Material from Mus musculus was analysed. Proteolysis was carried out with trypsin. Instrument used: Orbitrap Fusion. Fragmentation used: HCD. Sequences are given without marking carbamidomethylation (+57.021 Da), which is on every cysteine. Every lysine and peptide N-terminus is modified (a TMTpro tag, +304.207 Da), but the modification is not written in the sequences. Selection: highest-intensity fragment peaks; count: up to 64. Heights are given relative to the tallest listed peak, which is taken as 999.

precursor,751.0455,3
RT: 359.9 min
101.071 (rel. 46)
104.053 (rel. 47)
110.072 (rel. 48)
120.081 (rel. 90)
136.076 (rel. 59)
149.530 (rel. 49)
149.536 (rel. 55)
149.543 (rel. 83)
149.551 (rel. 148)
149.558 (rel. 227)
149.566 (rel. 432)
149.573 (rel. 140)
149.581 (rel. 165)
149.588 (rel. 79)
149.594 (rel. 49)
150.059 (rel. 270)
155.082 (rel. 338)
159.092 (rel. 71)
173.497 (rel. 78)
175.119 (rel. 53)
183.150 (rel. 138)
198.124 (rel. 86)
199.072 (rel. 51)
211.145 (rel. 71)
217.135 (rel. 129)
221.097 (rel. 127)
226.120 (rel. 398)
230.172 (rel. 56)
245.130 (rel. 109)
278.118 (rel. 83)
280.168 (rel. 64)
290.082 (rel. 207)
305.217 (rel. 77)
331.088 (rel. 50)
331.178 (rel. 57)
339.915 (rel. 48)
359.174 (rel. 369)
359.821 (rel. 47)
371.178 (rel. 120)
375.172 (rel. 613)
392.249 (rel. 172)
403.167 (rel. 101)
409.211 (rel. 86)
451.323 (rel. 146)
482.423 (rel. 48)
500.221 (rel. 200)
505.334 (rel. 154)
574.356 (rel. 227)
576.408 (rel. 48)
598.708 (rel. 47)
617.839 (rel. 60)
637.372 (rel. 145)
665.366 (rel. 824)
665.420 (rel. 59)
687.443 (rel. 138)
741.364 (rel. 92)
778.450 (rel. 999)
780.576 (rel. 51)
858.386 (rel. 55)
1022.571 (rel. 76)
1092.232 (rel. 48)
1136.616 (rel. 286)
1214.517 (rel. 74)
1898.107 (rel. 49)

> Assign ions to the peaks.
150.059,y1 +M
221.097,y2 +A
278.118,y3 +G
375.172,y4 +P
392.249,b1 +S
505.334,b2 +L
665.366,b3 +C
778.450,b4 +I
1022.571,b6 +PF
1136.616,b7 +N
637.372,a3
155.082,int PG
183.150,int IP-CO
198.124,int QP-CO
211.145,int IP
217.135,int PF-CO
226.120,int QP
245.130,int PF
290.082,int CE
359.174,int PFN
371.178,int CIP
403.167,int LCE
500.221,int PLCE
741.364,int PLCELQ
101.071,imm(Q)
104.053,imm(M)
120.081,imm(F)
305.217,tag ion

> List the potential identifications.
{"SLCIPFNPLCELQPGAM": "secure"}

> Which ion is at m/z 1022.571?
m/z 1022.571: b6, the first 6 residues (SLCIPF), charge 1+.

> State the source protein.
Bifunctional glutamate/proline--tRNA ligase (Eprs1, Q8CGC7), residues 1478 to 1494.

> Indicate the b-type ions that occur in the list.
b1, b2, b3, b4, b6 and b7.